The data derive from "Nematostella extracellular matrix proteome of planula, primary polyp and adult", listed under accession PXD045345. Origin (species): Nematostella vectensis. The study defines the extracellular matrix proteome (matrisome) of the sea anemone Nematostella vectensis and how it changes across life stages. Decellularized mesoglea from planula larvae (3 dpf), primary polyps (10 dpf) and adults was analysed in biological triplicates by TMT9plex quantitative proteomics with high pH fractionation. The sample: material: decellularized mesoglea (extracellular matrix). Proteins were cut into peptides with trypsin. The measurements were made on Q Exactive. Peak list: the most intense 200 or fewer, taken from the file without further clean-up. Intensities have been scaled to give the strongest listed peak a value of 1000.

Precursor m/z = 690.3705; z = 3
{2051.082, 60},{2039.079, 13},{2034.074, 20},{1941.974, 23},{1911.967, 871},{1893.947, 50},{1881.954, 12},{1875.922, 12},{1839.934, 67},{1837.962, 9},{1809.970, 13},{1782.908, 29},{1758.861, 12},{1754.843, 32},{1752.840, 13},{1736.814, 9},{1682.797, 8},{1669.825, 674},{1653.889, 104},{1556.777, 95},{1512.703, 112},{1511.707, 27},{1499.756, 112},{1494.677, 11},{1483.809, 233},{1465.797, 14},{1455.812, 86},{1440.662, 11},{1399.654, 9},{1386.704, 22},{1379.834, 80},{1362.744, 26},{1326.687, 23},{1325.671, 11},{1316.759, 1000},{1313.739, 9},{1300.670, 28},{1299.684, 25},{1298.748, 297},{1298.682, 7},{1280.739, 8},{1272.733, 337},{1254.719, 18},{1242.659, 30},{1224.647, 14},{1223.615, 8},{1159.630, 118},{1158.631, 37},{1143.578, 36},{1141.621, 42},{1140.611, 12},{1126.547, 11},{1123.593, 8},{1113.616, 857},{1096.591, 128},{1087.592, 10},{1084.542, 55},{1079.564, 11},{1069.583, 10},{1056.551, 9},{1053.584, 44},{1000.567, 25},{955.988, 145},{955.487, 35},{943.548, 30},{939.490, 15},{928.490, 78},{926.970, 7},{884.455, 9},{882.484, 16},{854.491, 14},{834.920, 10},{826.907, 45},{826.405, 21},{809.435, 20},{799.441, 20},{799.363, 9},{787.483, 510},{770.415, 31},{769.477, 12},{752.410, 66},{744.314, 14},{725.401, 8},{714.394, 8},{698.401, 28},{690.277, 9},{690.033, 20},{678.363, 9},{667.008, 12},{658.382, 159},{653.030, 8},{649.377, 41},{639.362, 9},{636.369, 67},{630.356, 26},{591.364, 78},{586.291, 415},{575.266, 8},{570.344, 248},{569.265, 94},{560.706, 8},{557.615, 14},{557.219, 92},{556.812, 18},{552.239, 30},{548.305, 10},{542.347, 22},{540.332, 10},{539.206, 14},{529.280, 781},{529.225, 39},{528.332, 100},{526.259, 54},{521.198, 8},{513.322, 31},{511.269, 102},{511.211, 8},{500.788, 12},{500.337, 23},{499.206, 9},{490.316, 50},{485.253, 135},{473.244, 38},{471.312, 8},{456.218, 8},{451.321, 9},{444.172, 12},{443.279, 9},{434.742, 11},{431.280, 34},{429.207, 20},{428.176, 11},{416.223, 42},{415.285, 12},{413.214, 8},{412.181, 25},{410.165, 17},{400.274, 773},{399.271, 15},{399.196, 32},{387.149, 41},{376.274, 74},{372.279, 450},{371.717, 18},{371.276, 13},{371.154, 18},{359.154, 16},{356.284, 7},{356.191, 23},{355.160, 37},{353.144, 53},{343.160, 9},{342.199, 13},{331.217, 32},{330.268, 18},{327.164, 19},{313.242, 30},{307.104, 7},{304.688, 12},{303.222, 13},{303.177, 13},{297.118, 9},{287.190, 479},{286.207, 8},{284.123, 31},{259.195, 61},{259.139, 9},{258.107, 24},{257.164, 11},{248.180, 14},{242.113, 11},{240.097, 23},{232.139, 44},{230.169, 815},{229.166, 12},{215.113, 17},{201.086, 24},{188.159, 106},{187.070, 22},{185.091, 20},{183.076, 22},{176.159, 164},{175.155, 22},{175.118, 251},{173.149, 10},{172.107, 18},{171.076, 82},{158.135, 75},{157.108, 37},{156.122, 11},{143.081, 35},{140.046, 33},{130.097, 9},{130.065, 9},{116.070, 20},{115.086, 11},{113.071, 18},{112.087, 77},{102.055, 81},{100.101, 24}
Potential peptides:
  [TMT6plex]-GLP[Oxidation]GP[Oxidation]SGEP[Oxidation]GK[TMT6plex]P[Oxidation]GP[Oxidation]AGR: 75%
Neutral mass: 2068.090 Da
Fragment ions:
175.118,y1
232.139,y2
303.177,y3
416.223,y4
473.244,y5
586.291,y6
943.548,y7
1000.567,y8
500.788,y8 2+
1113.616,y9
1242.659,y10
1299.684,y11
1386.704,y12
1499.756,y13
1556.777,y14
1669.825,y15
1782.908,y16
287.190,b1
400.274,b2
513.322,b3
570.344,b4
770.415,b6
1126.547,b10
1483.809,b11
1653.889,b13
1837.962,b15
157.108,y1-H2O
215.113,y2-NH3
399.196,y4-NH3
456.218,y5-NH3
569.265,y6-NH3
1096.591,y9-NH3
1224.647,y10-H2O
826.405,y15-H2O 2+
826.907,y15-NH3 2+
752.410,b6-H2O
809.435,b7-H2O
1465.797,b11-H2O
939.490,b16-NH3 2+
259.195,a1
372.279,a2
542.347,a4
1455.812,a11
1809.970,a15
143.081,int P[Oxidation]G-CO
171.076,int P[Oxidation]G
183.076,int P[Oxidation]S-H2O
185.091,int P[Oxidation]A
187.070,int GE
201.086,int P[Oxidation]S
240.097,int GP[Oxidation]S-H2O
242.113,int GP[Oxidation]A
258.107,int GP[Oxidation]S
284.123,int P[Oxidation]GP[Oxidation]
355.160,int P[Oxidation]GP[Oxidation]A
371.154,int P[Oxidation]GP[Oxidation]S
387.149,int P[Oxidation]SGE
412.181,int P[Oxidation]GP[Oxidation]AG
415.285,int GK[TMT6plex]
428.176,int P[Oxidation]GP[Oxidation]SG
471.312,int K[TMT6plex]P[Oxidation]
528.332,int P[Oxidation]GK[TMT6plex]
557.219,int P[Oxidation]GP[Oxidation]SGE
698.401,int P[Oxidation]GK[TMT6plex]P[Oxidation]G
102.055,imm(E)
112.087,imm(R-NH3)
230.169,intact tag